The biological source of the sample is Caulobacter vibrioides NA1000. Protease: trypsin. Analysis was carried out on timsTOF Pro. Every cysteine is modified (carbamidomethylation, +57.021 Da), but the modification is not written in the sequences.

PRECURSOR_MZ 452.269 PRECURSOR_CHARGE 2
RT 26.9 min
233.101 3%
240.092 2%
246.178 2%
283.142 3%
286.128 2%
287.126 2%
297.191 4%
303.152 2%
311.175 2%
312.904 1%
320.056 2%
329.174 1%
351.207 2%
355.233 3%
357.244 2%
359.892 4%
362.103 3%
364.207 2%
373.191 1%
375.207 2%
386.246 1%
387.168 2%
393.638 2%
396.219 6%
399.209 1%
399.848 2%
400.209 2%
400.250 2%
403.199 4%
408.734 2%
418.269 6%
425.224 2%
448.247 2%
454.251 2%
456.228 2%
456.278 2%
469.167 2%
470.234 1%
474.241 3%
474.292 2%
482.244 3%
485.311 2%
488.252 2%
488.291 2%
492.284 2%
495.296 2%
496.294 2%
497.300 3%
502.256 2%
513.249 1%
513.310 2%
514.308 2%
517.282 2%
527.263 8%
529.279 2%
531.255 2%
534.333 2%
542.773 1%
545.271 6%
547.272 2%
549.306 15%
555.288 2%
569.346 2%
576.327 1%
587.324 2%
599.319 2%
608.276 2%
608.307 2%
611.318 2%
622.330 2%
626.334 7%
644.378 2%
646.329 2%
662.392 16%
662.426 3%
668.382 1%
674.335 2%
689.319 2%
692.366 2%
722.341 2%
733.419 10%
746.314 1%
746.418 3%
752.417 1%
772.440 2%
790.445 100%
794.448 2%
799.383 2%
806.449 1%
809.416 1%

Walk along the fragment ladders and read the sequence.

The precursor's neutral mass is 902.523 Da, given m/z 452.269 and charge 2+.

y series (read from the C-terminus; start 19.018, water plus a proton):
y2 246.178: +227.160 = a gap consistent with K + V
y4 418.269: +172.091 = a gap consistent with A + T
y5 549.306: +131.037 = M
y6 662.392: +113.086 = L/I
y7 733.419: +71.027 = A
y8 790.445: +57.026 = G
From: last y ion; to: whole peptide (MH+); difference: 113.09 = L/I

For the b series, read from the N-terminus and start from a proton (1.007):
b 355.233: +354.226 = unidentified residues
b 587.324: +232.091 = a gap consistent with M + T
Final b -> MH+ less water: 298.20 = unidentified residues

The complement of y 418.269 lies 101.05 from b 587.324: T
The complement of y 246.178 lies 71.04 from b 587.324: A

Putting the steps together: LGALMTA(227.160 Da). This is not a full sequence. Read L as L or I.

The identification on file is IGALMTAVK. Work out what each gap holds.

VK accounts for the 227.160 gap (calc. 227.163).
Peptide mass: 902.526 Da (calculated).

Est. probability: 99%
Annotation: y2 (246.18) | b4 (355.23) | internal-GALM (373.19) | y4-18 (400.25) | internal-MTAV (403.20) | y4 (418.27) | y5 (549.31) | b6 (587.32) | y6-18 (644.38) | y6 (662.39) | y7 (733.42) | y8-18 (772.44) | y8 (790.45)